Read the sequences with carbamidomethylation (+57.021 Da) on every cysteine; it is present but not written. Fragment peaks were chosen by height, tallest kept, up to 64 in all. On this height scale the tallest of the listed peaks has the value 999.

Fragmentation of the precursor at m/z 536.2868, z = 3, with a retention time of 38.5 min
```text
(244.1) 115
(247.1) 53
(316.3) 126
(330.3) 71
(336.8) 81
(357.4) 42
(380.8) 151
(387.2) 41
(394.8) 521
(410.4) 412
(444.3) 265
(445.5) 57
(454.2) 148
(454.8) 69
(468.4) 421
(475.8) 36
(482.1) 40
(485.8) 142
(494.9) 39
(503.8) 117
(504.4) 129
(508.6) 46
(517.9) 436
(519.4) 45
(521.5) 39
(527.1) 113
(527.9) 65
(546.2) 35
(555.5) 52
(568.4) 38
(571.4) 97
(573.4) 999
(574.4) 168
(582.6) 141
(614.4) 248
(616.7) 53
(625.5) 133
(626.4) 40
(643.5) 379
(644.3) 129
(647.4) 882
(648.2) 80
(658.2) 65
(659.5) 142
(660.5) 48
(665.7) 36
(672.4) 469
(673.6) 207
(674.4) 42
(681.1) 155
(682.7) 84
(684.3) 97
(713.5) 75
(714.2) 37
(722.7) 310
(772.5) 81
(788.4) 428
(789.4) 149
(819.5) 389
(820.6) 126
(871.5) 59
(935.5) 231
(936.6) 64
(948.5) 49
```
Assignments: y5 (573.4) | b6++ (394.8) | y6 (672.4) | b8++ (517.9) | b6 (788.4) | b7++ (468.4) | y7++ (410.4) | y7 (819.5) | y12++ (722.7) | y4 (444.3) | b7 (935.5) | y6 M+1 (673.6) | y5 M+1 (574.4) | b6 M+1 (789.4) | b5 (659.5) | b9++ (582.6) | y7 M+1 (820.6) | y2 (244.1) | b11++ (682.7) | y6++ (336.8) | y12-H2O++ (713.5) | b5++ (330.3) | b7 M+1 (936.6) | y4 M+1 (445.5) | y5-H2O (555.5) | y8 (948.5) | b5 M+1 (660.5) | y3 (357.4) | b4 (546.2)
Peptide call: YPREIEFVESLPK, very strong, 99%
Mods: none
Formula: C75H115N17O22
Explained intensity: 62%
Source protein: Uncharacterized acyl--CoA ligase YtcI (ytcI, C0SPB0)
Species: Bacillus subtilis
Neutral mass: 1605.839 Da
Residues whose order the peaks leave open: P2-E4, P12-K13

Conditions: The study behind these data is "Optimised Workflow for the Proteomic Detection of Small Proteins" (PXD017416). Sample organism: Bacillus subtilis subsp. subtilis str. 168. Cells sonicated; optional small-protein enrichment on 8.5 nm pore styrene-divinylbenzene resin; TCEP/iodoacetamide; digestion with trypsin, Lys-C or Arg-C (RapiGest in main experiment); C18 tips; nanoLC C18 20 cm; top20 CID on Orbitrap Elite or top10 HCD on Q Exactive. Experimental condition: strain: 168 trp+; material: cells (intracellular proteins); extract: Lys-C digest; method: LTQ Orbitrap Elite, CID. The enzyme used for digestion was trypsin. Peptide fragmentation: CID. Fragment tolerance: 0.5 m/z.